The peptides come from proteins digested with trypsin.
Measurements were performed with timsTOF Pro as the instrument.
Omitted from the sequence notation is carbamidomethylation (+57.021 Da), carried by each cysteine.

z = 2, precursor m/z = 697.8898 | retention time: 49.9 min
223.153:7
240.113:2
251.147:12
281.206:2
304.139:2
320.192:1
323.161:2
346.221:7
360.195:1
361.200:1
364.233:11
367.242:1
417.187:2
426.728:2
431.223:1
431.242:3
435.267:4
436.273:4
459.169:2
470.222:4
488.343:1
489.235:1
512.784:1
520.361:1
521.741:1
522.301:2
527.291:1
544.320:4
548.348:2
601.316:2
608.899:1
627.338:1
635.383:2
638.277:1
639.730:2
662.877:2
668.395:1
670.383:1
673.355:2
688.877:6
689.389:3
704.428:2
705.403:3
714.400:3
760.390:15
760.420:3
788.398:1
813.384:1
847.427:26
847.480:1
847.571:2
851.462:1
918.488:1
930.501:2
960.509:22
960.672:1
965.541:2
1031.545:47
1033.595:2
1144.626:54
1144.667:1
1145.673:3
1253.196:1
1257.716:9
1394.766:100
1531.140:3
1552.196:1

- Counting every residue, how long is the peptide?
  Its length is 13 residues.

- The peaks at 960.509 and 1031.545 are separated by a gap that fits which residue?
  The peaks are 71.036 apart, matching alanine (A) with residue mass 71.037.

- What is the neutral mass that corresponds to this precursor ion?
  1393.765 Da, the result of (m/z minus 1.00728) times 2.

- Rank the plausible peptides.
  1) HLLALSSELANAR (0.99)

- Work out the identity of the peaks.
  a2: 223.15
b2: 251.15
b3-H2O: 346.22
y3: 360.20
b3: 364.23
y4: 431.24
b4: 435.27
a5: 520.36
y5-NH3: 527.29
y5: 544.32
b5: 548.35
b6: 635.38
y6: 673.36
prec-H2O++: 688.88
prec-NH3++: 689.39
y7: 760.39
y8: 847.43
b8: 851.46
y9: 960.51
y10: 1031.55
y11: 1144.63
y12: 1257.72
prec: 1394.77